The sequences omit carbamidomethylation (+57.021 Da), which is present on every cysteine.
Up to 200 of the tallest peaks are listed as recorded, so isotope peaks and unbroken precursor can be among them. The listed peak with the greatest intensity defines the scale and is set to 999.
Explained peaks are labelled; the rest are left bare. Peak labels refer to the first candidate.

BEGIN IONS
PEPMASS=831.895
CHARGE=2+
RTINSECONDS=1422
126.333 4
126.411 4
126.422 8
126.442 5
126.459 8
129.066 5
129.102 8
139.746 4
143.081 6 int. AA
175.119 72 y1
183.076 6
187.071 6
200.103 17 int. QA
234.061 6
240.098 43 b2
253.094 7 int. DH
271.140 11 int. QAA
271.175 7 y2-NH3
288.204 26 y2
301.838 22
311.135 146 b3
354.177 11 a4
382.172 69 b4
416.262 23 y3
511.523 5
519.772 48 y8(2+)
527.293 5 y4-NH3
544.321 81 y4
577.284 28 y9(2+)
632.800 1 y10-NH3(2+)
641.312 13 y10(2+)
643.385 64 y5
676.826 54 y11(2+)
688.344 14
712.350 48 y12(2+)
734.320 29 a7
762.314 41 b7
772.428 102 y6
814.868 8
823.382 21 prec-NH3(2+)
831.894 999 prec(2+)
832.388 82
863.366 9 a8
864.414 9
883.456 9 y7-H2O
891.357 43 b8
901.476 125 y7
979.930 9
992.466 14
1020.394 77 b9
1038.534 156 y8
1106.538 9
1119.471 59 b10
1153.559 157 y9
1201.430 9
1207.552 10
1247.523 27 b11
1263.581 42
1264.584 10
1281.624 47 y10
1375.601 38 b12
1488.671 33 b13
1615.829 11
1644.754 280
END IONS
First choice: [-17.0265]-QQAAQDHEEVQQLR [confident, 99%]
Theoretical neutral mass: 1661.7758 Da
Explained intensity: 82%
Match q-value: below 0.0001
Taxon: Sordaria macrospora
Neutral mass: 1661.775 Da
Order not fixed by the main ion series: Q1-Q2

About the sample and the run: The analysed material came from Sordaria macrospora. Sample details: strain: R19027 (wild type); genotype: wild type; genome: PRJNA391581; material: mycelium; time: 7 days; medium: BMM liquid medium; method: trypsin digestion, pH 8. The protein sample was treated with trypsin for digestion.